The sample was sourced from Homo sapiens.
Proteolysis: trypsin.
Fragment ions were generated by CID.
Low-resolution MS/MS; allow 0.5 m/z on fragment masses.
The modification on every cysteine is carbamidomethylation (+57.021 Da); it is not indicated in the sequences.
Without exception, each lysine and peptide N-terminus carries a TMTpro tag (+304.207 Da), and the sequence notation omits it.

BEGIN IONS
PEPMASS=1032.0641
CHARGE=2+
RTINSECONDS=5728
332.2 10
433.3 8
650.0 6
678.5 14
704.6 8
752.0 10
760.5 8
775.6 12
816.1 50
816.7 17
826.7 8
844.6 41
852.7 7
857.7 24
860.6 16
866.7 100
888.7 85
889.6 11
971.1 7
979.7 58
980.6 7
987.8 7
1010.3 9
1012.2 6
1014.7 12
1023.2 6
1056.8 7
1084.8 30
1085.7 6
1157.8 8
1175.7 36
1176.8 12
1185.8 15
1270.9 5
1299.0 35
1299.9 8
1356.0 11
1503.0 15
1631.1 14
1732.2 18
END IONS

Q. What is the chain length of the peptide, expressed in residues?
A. Length: 16 residues.

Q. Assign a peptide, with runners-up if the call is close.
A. RNEALPVTLGFQTPES
Certainty: very high
Other possibilities: none

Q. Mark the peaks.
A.
332.2: y3
433.3: y4
650.0: b9++
678.5: b10++
704.6: b3
752.0: b11++
775.6: b4
816.1: b12++
857.7: b13-H2O++
860.6: y8-H2O or a5
866.7: b13++
888.7: b5
889.6: b5 13C
979.7: y9
980.6: y9 13C
1023.2: prec-H2O++
1056.8: a7
1084.8: b7
1085.7: b7 13C
1157.8: y11-H2O
1175.7: y11
1176.8: y11 13C
1185.8: b8
1299.0: b9
1299.9: b9 13C
1356.0: b10
1503.0: b11
1631.1: b12
1732.2: b13

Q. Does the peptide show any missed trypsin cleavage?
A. 1 found, after R1.

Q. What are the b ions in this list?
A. b3, b4, b5, b7, b8, b9, b10, b11, b12 and b13.